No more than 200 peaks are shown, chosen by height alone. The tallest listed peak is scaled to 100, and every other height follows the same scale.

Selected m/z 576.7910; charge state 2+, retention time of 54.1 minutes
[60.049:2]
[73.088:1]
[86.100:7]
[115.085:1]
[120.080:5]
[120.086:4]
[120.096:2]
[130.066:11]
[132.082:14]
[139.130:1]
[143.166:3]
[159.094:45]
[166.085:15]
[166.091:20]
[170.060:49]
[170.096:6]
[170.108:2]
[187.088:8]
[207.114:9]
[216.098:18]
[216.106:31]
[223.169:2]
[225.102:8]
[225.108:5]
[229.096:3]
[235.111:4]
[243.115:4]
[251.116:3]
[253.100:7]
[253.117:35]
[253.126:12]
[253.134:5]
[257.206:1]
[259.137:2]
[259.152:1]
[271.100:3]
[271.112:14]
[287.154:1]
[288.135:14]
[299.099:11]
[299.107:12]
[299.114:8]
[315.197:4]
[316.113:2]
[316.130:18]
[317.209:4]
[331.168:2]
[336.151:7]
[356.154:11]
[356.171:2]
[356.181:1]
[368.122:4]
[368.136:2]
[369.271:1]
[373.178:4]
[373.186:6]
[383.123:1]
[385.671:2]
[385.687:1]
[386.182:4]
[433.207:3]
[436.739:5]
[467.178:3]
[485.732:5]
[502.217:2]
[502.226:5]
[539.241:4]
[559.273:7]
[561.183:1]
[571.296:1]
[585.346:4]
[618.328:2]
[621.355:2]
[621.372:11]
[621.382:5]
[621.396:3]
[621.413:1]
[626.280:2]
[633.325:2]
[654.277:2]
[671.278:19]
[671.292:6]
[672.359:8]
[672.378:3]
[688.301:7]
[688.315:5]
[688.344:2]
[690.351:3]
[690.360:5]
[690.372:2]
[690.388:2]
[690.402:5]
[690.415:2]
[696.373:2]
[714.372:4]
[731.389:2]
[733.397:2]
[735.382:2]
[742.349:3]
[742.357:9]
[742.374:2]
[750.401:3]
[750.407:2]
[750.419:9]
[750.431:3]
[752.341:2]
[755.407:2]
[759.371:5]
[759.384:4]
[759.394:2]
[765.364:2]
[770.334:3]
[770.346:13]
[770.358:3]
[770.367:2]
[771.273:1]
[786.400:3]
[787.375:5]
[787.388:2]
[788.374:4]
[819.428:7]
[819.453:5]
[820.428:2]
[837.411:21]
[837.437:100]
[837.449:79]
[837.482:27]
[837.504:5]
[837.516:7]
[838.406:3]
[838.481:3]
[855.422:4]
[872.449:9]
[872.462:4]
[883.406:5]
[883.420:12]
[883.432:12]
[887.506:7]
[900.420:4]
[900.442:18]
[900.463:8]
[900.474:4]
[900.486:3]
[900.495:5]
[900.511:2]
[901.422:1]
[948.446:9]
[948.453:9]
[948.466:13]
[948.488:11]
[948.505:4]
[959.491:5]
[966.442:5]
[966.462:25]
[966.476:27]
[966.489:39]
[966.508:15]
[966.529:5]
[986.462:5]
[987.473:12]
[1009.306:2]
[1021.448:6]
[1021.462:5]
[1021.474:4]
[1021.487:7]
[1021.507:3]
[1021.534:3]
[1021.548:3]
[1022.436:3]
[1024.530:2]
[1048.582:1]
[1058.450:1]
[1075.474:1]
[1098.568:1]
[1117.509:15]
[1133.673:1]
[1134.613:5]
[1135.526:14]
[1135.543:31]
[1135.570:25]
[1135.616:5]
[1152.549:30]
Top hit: WESERVLSF
Match confidence: very high, 99%
Not ruled out: nothing close
Modified residues: none; Chemical formula: C53H77N13O16; Precursor error: +5.5 ppm; Matched intensity: 29%; Cleavages seen: 8 of 8; From protein: AP-3 complex subunit mu-1 (AP3M1, Q9Y2T2); Protein positions: 242-250; Taxon: Homo sapiens; Order taken from the database: none
What each peak is: [(166.085, "y(1)"), (253.117, "y(2)"), (621.372, "y(5)"), (750.419, "y(6)"), (837.449, "y(7)"), (966.489, "y(8)"), (316.130, "b(2)"), (688.301, "b(5)"), (787.375, "b(6)"), (900.463, "b(7)"), (987.473, "b(8)"), (235.111, "y(2)-H2O"), (733.397, "y(6)-NH3"), (819.428, "y(7)-H2O"), (948.488, "y(8)-H2O"), (671.278, "b(5)-NH3"), (336.151, "b(5)-NH3 2+"), (770.346, "b(6)-NH3"), (385.671, "b(6)-NH3 2+"), (883.432, "b(7)-NH3"), (485.732, "b(8)-NH3 2+"), (288.135, "a(2)"), (759.384, "a(6)"), (872.462, "a(7)"), (959.491, "a(8)"), (373.186, "SER internal"), (502.226, "ESER internal"), (120.080, "Imm-F"), (159.094, "Imm-W"), (788.374, "b(6) 13C"), (820.428, "y(7)-H2O 13C")]

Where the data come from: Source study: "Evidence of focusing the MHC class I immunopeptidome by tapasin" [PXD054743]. The sample is from Homo sapiens. The sample: strain: LCL 721.220; material: B-lymphoblast cell line; genotype: HLA-B*44:05 W147A mutant with tapasin; extract: MHC class I immunoaffinity purified peptides, acid eluted; fraction: 4. Keep in mind that nobody digested this sample with a protease before measuring it. Run on TripleTOF 5600.